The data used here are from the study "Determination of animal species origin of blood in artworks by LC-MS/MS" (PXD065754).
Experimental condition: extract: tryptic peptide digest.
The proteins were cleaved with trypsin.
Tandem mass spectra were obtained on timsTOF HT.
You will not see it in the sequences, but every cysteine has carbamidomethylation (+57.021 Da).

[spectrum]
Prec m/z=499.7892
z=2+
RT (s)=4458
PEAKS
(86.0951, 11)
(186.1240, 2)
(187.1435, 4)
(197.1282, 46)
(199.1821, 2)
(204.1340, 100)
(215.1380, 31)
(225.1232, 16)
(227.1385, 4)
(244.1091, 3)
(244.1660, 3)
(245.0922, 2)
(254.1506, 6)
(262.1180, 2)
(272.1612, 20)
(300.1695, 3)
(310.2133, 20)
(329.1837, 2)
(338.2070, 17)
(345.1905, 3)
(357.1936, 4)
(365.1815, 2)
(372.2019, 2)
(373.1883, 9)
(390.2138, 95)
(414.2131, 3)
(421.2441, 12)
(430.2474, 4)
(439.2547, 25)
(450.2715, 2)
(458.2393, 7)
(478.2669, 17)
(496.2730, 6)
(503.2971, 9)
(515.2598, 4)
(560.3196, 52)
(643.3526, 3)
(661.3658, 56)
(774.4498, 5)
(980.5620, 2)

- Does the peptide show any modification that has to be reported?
  Yes, namely cyclisation to pyroglutamate on the N-terminus.

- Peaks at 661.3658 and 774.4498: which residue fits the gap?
  The observed gap, 113.0840, agrees with the residue mass of leucine or isoleucine (L/I), 113.0841.

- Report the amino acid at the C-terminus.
  It is lysine (K).

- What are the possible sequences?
  (-17.03)-QLITGLWGK
Chance of being right: 99%

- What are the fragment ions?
  immonium L/I: 86.0951
y_2-H2O: 186.1240
int(IT-CO): 187.1435
a_2: 197.1282
y_2: 204.1340
int(IT): 215.1380
b_2: 225.1232
int(WG): 244.1091
int(ITG-H2O): 254.1506
int(ITG): 272.1612
int(LW): 300.1695
a_3: 310.2133
b_3: 338.2070
int(GLW): 357.1936
y_3-H2O: 372.2019
y_3-NH3: 373.1883
y_3: 390.2138
int(GLWG): 414.2131
b_4-H2O: 421.2441
b_4: 439.2547
int(TGLW): 458.2393
b_5-H2O: 478.2669
b_5: 496.2730
y_4: 503.2971
y_5: 560.3196
y_6-H2O: 643.3526
y_6: 661.3658
y_7: 774.4498

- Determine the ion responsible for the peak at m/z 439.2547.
  For m/z 439.2547, the assignment is b_4: the first 4 residues (QLIT), charge 1+.